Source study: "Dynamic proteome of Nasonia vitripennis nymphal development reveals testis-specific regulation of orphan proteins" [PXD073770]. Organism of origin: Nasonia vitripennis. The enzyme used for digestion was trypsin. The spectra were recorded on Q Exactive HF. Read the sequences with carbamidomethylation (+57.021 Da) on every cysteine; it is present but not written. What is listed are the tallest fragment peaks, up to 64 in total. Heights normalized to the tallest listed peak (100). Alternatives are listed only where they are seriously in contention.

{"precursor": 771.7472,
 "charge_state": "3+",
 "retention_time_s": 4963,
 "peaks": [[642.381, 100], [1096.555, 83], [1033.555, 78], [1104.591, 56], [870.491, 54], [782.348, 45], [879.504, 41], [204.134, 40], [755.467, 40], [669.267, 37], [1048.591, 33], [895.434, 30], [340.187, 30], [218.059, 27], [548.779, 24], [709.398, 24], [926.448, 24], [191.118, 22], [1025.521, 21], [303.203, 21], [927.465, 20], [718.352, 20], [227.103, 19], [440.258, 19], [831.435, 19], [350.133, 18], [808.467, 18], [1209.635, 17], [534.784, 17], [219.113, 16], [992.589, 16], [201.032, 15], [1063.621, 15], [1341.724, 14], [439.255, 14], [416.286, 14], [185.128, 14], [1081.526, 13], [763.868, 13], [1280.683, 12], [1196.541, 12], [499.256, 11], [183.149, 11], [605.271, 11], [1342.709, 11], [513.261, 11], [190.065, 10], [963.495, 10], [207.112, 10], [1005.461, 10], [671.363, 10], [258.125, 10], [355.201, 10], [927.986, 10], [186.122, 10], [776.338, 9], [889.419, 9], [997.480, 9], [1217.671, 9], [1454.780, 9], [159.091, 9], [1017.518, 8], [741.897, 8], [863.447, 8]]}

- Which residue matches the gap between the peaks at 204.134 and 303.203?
  A difference of 99.069 is observed; it matches valine (V), residue mass 99.068.

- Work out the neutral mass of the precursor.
  2312.220 Da, which is the difference m/z − 1.00728 multiplied by 3.

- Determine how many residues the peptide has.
  A total of 21 residues.

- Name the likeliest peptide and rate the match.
  GCPINRLDVAIAYDLPELVGK (99%)

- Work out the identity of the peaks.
  185.128 AI internal; 186.122 y2-H2O; 190.065 a2; 204.134 y2; 218.059 b2; 227.103 PE internal; 303.203 y3; 340.187 LPE internal; 350.133 AYD internal; 416.286 y4; 439.255 PELV internal; 513.261 b9++; 548.779 b10++; 642.381 y6; 709.398 PINRLD internal; 755.467 y7; 870.491 y8; 926.448 b8; 1025.521 b9; 1033.555 y9; 1048.591 y19++; 1096.555 b10; 1104.591 y10; 1209.635 b11; 1217.671 y11; 1280.683 b12